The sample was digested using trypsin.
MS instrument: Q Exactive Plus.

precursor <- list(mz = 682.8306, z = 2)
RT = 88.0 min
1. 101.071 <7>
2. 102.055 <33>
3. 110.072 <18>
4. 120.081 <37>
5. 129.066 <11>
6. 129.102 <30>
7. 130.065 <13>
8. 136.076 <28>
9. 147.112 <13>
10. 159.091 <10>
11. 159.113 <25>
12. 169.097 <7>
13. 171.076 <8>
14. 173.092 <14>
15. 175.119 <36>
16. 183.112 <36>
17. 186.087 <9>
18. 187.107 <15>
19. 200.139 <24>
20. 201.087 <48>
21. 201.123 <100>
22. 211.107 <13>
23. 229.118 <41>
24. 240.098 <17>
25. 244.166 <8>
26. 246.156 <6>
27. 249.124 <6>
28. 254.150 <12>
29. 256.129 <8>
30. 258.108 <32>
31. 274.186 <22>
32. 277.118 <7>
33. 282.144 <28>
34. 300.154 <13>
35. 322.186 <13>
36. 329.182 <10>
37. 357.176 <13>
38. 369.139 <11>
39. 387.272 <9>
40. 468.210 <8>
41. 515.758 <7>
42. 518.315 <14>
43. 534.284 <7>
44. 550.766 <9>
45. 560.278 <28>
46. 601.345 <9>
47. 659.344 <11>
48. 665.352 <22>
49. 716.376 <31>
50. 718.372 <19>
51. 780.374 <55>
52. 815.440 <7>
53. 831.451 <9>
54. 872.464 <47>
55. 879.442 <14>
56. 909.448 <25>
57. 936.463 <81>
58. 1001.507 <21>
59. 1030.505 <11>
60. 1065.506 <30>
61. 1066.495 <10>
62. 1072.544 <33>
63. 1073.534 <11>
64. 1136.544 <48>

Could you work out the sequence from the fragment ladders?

The 2+ precursor at m/z 682.8306 corresponds to a neutral mass of 1363.647 Da.

Reading from the C-terminal end, the y series starts at water plus a proton (19.018):
y1 175.119: +156.101 = R
y2 274.186: +99.067 = V
y3 387.272: +113.086 = L/I
y4 518.315: +131.043 = M
y5 665.352: +147.037 = M(+15.99)
y6 780.374: +115.022 = D
y7 879.442: +99.068 = V
y8 936.463: +57.021 = G
y9 1065.506: +129.043 = E
y10 1136.544: +71.038 = A
From the last y ion to the whole peptide (MH+): 228.11 = a gap that fits D + L/I, or E + V, or M + P (order open)

b series, N-terminal residue first, counted from a proton (1.007):
b2 229.118: +228.111 = a gap that fits D + L/I, or E + V, or M + P (order open)
b3 300.154: +71.036 = A

These steps get as far as [gap 228.111]AEGVDM[Oxidation]MLVR, leaving the gaps open. L is written for L/I.

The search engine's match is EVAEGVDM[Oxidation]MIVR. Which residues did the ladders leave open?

- EV: calculated 228.111, observed 228.111
The whole peptide comes to 1363.648 Da, against 1363.647 measured.

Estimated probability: 90%
Other possibilities: EVAEGVDMM[Oxidation]IVR 10%
Annotated peaks, assuming the first: [(175.119, "y1"), (274.186, "y2"), (387.272, "y3"), (518.315, "y4"), (665.352, "y5"), (780.374, "y6"), (879.442, "y7"), (936.463, "y8"), (1065.506, "y9"), (1136.544, "y10"), (229.118, "b2"), (300.154, "b3"), (601.345, "y5-CH4SO"), (716.376, "y6-CH4SO"), (815.440, "y7-CH4SO"), (872.464, "y8-CH4SO"), (1001.507, "y9-CH4SO"), (1072.544, "y10-CH4SO"), (211.107, "b2-H2O"), (282.144, "b3-H2O"), (468.210, "b5-H2O"), (102.055, "a1"), (201.123, "a2"), (173.092, "int(AE-CO)"), (201.087, "int(AE)"), (240.098, "int(AEG-H2O)"), (258.108, "int(AEG)"), (357.176, "int(VAEG)")]